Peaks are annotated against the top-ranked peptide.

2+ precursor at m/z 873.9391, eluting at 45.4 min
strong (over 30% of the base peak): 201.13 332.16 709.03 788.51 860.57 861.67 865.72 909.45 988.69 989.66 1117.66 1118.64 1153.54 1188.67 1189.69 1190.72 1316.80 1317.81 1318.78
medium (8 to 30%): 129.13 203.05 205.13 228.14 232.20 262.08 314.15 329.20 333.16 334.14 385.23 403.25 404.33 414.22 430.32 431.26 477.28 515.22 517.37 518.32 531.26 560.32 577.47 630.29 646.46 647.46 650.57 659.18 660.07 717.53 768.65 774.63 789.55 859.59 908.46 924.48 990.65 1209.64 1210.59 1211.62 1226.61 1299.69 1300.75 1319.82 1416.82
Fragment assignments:
404.33  y3
517.37  y4
646.46  y5
717.53  y6
788.51  y7
859.59  y8
430.32  y8++
988.69  y9
1117.66  y10
1188.67  y11
1316.80  y12
659.18  y12++
201.13  b2
332.16  b3
431.26  b4
630.29  b6
129.13  y1-H2O
1299.69  y12-NH3
314.15  b3-H2O
414.22  b4-NH3
403.25  a4
531.26  a5
Possible identities:
#1 EAMVQAEEAAAEITRK: secure
Molecular formula: C72H123N21O27S | Theoretical neutral mass: 1745.8618 Da | Share of listed intensity explained: 33% | Source protein: Nucleolar protein 56 (NOP56, O00567) | Residues: 423-438

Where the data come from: The sample was obtained from Homo sapiens. Sample details: strain: HEK293T; material: cells; extract: GFP-Trap immunoprecipitate, on-bead tryptic digest. The sample was digested using trypsin. Note that the data were acquired on Orbitrap Fusion with HCD fragmentation. Fragment tolerance: 0.5 m/z.